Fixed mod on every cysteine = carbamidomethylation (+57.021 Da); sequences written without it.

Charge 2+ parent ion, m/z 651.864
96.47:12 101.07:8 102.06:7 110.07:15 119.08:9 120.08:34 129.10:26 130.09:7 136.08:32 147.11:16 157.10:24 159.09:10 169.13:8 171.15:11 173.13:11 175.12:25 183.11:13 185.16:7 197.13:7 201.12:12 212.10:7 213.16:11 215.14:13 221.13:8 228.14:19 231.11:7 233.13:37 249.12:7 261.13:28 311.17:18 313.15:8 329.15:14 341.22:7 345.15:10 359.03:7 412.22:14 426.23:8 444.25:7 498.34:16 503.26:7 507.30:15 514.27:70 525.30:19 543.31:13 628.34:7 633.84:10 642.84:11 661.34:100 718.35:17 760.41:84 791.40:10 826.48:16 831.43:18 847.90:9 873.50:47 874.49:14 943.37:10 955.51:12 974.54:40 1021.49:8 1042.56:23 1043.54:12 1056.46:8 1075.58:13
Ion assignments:
175.12 → y1+
514.27 → y5+
661.34 → y6+
760.41 → y7+
873.50 → y8+
974.54 → y9+
157.10 → b2+
228.14 → b3+
543.31 → b6+
329.15 → y3-NH3+
311.17 → b4-H2O+
412.22 → b5-H2O+
525.30 → b6-H2O+
129.10 → a2+
185.16 → int(LV-CO)
197.13 → int(TL-H2O)
213.16 → int(LV)
215.14 → int(TL)
120.08 → F immonium
Suggested sequence: VGATTLVFPAGNR
Est. probability: 0.99
Mods: none; Formula: C58H95N17O17; Explained intensity: 52%; Bond coverage: 8 of 12; From protein: Lon protease homolog (WBGene00282442, A0A2A6BMS4); Species: Pristionchus pacificus; Stretches of unproven order: V1-G2, P9-N12

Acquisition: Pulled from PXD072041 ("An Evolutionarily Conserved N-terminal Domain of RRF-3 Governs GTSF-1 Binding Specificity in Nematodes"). The study's record names Caenorhabditis briggsae and Pristionchus pacificus. The sample: material: whole animals (gravid adults); genotype: wild type; treatment: IgG control (rabbit IgG); time: adult; extract: immunoprecipitation. For digestion, trypsin was used. Instrument = Q Exactive Plus; fragmentation = HCD.